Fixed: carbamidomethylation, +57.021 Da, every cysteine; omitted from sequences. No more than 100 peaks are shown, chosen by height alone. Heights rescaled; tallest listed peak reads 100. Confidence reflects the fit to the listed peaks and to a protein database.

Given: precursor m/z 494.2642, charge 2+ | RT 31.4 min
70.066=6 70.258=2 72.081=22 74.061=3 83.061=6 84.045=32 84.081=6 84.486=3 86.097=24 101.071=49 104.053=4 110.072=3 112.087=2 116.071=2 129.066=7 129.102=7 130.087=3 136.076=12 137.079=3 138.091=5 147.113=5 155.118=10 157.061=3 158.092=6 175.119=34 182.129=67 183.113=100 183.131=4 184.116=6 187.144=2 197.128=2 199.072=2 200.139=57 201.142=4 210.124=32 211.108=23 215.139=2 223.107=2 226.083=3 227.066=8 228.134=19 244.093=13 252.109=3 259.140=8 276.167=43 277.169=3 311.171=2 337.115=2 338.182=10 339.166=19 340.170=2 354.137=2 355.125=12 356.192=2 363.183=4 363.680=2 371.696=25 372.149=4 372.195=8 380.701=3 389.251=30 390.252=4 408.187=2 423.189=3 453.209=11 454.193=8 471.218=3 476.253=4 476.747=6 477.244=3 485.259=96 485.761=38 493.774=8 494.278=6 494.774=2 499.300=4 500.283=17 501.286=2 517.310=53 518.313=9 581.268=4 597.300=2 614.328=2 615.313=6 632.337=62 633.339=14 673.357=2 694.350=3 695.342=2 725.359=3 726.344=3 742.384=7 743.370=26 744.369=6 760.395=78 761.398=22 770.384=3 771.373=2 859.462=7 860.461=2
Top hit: QVQDQLTR
Probability: 99%
Modified residues: none; Chemical formula: C40H70N14O15; Mass error: -0.7 ppm; Matched intensity: 73%; Cleavages seen: 7 of 7; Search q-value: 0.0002; Protein: 23S rRNA (Uracil-5-)-methyltransferase RumA (rumA, D8DWY8); Species: Segatella baroniae; Precursor neutral mass: 986.514 Da
Interpreted peaks:
Imm-V	72.081
Imm-T	74.061
Imm-Q-NH3	84.045
Imm-L/I	86.097
a1	101.071
Imm-R-NH3	112.087
y1-NH3	158.092
y1	175.119
int LT-CO	187.144
int LT-H2O	197.128
a2	200.139
a2 M+1	201.142
b2-H2O	210.124
b2-NH3	211.108
int LT	215.139
b2	228.134
int QD	244.093
y2-NH3	259.140
y2	276.167
y2 M+1	277.169
b3-H2O	338.182
b3-NH3	339.166
b3-NH3 M+1	340.170
b3	356.192
y6-H2O++	371.696
int QDQ	372.149
y6-H2O++ M+1	372.195
y6++	380.701
y3	389.251
y3 M+1	390.252
b4-H2O	453.209
b4-NH3	454.193
b4	471.218
prec-H2O++	485.259
prec-H2O++ M+1	485.761
y4-H2O	499.300
y4-NH3	500.283
y4-NH3 M+1	501.286
y4	517.310
y4 M+1	518.313
b5-H2O	581.268
y5-H2O	614.328
y5-NH3	615.313
y5	632.337
y5 M+1	633.339
b6-H2O	694.350
b6-NH3	695.342
y6-H2O	742.384
y6-NH3	743.370
y6-NH3 M+1	744.369
y6	760.395
y6 M+1	761.398
y7	859.462
y7 M+1	860.461

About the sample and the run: The sample originates from Segatella baroniae B14. Sample conditions: strain: B14; material: cells; medium: M2-B. The protease used was trypsin. Instrument used: Q Exactive HF. Fragmentation used: HCD.